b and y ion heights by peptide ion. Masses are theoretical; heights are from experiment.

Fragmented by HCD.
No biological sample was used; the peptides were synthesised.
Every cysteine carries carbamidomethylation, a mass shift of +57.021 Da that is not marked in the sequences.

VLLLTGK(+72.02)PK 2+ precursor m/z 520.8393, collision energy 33
peak 147.113 8 (y(1)) | peak 213.160 100 (b(2)) | peak 244.166 46 (y(2)) | peak 301.679 1 (y(5)^2) | peak 326.244 22 (b(3)) |
peak 439.328 1 (b(4)) | peak 444.282 10 (y(3)) | peak 501.303 25 (y(4)) | peak 602.351 73 (y(5)) | peak 715.435 67 (y(6)) |
peak 828.519 84 (y(7)) | peak 941.603 11 (y(8))

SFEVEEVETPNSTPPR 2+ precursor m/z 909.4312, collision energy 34
peak 175.119 99 (y(1)) | peak 235.108 100 (b(2)) | peak 272.172 17 (y(2)) | peak 364.150 77 (b(3)) | peak 369.224 37 (y(3)) |
peak 463.219 21 (b(4)) | peak 557.304 42 (y(5)) | peak 721.304 17 (b(6)) | peak 1348.590 20 (b(12))

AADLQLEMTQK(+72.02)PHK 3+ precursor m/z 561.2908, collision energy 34
peak 143.081 73 (b(2)) | peak 147.113 67 (y(1)) | peak 258.108 100 (b(3)) | peak 284.172 21 (y(2)) | peak 371.193 17 (b(4)) |
peak 381.224 97 (y(3)) | peak 471.247 11 (y(7)^2) | peak 581.341 29 (y(4)) | peak 741.378 13 (b(7)) | peak 810.447 60 (y(6)) |
peak 941.487 48 (y(7)) | peak 1070.530 73 (y(8)) | peak 1183.614 44 (y(9))

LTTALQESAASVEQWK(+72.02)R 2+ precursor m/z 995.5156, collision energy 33
peak 175.119 100 (y(1)) | peak 215.139 48 (b(2)) | peak 375.235 23 (y(2)) | peak 387.224 28 (b(4)) | peak 681.836 21 (y(11)^2) |
peak 689.373 46 (y(4)) | peak 917.484 18 (y(6)) | peak 1004.516 45 (y(7)) | peak 1075.553 33 (y(8)) | peak 1233.622 42 (y(10)) |
peak 1362.665 29 (y(11))

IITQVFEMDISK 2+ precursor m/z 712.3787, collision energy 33
peak 147.113 15 (y(1)) | peak 227.175 69 (b(2)) | peak 234.145 31 (y(2)) | peak 328.223 14 (b(3)) | peak 347.229 22 (y(3)) |
peak 435.207 2 (y(7)^2) | peak 456.282 9 (b(4)) | peak 462.256 24 (y(4)) | peak 555.350 5 (b(5)) | peak 593.296 36 (y(5)) |
peak 722.339 30 (y(6)) | peak 869.407 100 (y(7)) | peak 968.476 81 (y(8)) | peak 1096.534 19 (y(9)) | peak 1197.582 91 (y(10)) |
peak 1310.666 10 (y(11))